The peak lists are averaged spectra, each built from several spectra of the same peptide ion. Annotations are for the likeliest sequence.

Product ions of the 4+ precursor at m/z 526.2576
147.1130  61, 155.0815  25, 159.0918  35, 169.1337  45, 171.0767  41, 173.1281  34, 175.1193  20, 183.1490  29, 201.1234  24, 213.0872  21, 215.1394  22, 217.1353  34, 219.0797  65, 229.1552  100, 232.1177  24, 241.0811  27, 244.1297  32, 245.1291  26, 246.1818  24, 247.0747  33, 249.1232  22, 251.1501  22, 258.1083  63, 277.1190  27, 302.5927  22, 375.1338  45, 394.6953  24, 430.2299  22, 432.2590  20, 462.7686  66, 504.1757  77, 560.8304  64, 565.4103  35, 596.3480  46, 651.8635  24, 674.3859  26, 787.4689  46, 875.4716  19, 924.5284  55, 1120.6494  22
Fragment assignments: 147.1130 = y(1) +K, 246.1818 = y(2) +V, 432.2590 = y(3) +W, 674.3859 = y(5) +EL, 787.4689 = y(6) +L, 924.5284 = y(7) +H, 462.7686 = y(7)++, 1120.6494 = y(9) +PV, 560.8304 = y(9)++, 596.3480 = y(10)++ +A, 247.0747 = b(2) +DM, 375.1338 = b(3) +Q, 504.1757 = b(4) +E, 229.1552 = y(2)-NH3, 651.8635 = y(11)-H2O++, 219.0797 = a(2), 249.1232 = FE-CO internal, 251.1501 = HL internal, 258.1083 = QE internal, 277.1190 = FE internal, 159.0918 = imm(W)
Best candidate: DMQEMFEAPVHLELWVK (prob. 0.99)
Elemental formula: C96H144N22O27S2 | Theoretical neutral mass: 2101.0013 Da | Matched intensity: 64% | Bond coverage: 11 of 16 | Protein match: GTPase Era (era, P06616) | Location: 264-280 | Taxon: Escherichia coli | Stretches of unproven order: D1-M2, M5-E7, P9-V10, E13-L14

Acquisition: The sample under study is from Escherichia coli. Dissociation method: HCD.